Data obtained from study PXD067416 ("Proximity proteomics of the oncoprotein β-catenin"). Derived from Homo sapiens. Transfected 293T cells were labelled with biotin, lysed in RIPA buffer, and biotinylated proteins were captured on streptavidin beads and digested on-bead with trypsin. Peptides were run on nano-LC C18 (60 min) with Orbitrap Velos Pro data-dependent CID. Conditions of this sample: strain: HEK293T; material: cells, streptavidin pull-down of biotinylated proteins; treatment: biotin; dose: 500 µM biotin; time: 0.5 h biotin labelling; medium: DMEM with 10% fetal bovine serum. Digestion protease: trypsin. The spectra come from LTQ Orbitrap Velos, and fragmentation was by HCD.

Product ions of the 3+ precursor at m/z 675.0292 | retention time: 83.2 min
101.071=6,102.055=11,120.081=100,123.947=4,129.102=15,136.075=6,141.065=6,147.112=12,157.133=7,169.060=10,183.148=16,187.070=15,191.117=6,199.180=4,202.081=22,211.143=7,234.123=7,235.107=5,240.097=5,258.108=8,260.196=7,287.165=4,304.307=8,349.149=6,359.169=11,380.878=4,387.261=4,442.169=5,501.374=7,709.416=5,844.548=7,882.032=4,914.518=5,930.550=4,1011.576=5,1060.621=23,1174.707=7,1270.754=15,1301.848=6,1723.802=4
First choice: EGAFSNFPISEETIKLLK (prob. 99%)
PTMs: none
Calculated mass: 2022.0674 Da
Mass error: -0.8 ppm
Stretches of unproven order: E1-G2, F4-N6, P8-I9, S10-E11, E12-I14, K15-L16
Assignments: 102.055 (a1+); 120.081 (immonium F); 129.102 (y1-H2O+); 147.112 (y1+); 169.060 (b2-H2O+); 183.148 (internal PI-CO); 187.070 (b2+); 202.081 (internal SN); 211.143 (internal PI); 235.107 (internal FS); 240.097 (b3-H2O+); 258.108 (b3+); 260.196 (y2+); 349.149 (internal FSN); 359.169 (internal NFP); 501.374 (y4+); 709.416 (y12++); 844.548 (y7+); 1060.621 (y9+); 1270.754 (y11+)